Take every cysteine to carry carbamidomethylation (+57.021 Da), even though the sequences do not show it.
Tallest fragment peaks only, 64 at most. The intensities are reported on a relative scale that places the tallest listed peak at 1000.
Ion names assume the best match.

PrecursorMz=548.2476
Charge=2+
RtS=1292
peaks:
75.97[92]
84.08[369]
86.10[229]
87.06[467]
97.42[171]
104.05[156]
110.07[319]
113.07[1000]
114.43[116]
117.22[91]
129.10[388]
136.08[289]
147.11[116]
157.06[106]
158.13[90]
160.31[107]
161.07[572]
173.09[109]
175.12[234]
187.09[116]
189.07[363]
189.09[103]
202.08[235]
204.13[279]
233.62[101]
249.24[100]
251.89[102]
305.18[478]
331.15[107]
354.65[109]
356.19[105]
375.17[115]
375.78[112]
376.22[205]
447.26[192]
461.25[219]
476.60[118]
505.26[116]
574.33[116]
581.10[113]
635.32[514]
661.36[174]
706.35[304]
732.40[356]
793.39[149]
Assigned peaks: 84.08 is immonium K-NH3; 87.06 is immonium N; 104.05 is immonium M; 129.10 is y1-H2O; 147.11 is y1; 161.07 is a2; 189.07 is b2; 204.13 is y2; 305.18 is y3; 331.15 is internal AGMA; 375.17 is internal MAAT; 376.22 is y4; 447.26 is y5; 635.32 is y7; 706.35 is y8; 793.39 is y9
Best candidate: GMNSAGMAATGK
Probability: 99%
Modifications: none | Mass error: -3.8 ppm | Matched intensity: 48% | Backbone bonds with an ion: 9 of 11 | Measured neutral mass: 1094.481 Da | Stretches of unproven order: G1-M2, G6-M7

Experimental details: Enzyme: trypsin. Instrument: Q Exactive; fragmentation: HCD.